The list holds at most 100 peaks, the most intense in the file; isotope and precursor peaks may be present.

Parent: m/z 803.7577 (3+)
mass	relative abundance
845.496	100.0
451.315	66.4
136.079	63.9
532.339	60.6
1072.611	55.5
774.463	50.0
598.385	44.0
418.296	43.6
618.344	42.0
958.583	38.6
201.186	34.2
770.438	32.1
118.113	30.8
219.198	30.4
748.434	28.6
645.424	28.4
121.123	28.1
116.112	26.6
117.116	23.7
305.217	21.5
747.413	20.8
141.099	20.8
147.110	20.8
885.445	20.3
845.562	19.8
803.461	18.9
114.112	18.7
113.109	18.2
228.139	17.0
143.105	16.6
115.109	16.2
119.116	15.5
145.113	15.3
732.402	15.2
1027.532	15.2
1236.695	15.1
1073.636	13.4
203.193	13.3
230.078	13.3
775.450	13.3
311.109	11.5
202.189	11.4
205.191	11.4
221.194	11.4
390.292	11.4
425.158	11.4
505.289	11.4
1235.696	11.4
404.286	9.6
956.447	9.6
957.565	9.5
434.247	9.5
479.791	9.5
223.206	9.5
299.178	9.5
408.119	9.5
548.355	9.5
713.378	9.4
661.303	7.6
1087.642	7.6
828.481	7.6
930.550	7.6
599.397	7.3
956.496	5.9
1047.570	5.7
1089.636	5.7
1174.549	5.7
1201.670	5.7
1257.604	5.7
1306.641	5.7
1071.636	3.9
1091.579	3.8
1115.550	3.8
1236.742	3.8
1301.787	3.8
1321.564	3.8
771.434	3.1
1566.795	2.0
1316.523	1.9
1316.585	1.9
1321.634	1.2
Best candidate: (itraq8)-LNLEAINYM(ox)AADGDFK(itraq8)
ID confidence: confident
Modified residues: an iTRAQ 8-plex tag on the N-terminus, oxidation on M9 and an iTRAQ 8-plex tag on K16
Elemental formula: C93[13C]14H169N25[15N]2O33S
Calculated mass: 2408.2507 Da
Intensity explained: 52%
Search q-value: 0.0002
Source protein: Galectin-1 (LGALS1, P09382)
Measured neutral mass: 2408.251 Da
Residues whose order the peaks leave open: G13-D14
Peak annotations:
- b5, 845.496
- y1, 451.315
- b2, 532.339
- b7, 1072.611
- b4, 774.463
- y2, 598.385
- b1, 418.296
- b6, 958.583
- y4, 770.438
- tag reporter, 118.113
- b3, 645.424
- tag reporter, 121.123
- tag reporter, 116.112
- tag reporter, 117.116
- y5, 885.445
- tag reporter, 114.112
- tag reporter, 113.109
- tag reporter, 115.109
- tag reporter, 119.116
- y7, 1027.532
- b8 M+1, 1236.695
- b8, 1235.696
- b5-NH3, 828.481
- y6, 956.496
- y8, 1174.549

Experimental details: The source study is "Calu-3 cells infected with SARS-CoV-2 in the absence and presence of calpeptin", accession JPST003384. Sample organism: Homo sapiens. Cell lysate proteins digested and fractionated (apparently cation exchange, CEX fractions); 85 min LC gradient on a TripleTOF 5600. Experimental condition: strain: Calu-3; material: cells. Protease: trypsin. Instrument: TripleTOF 5600.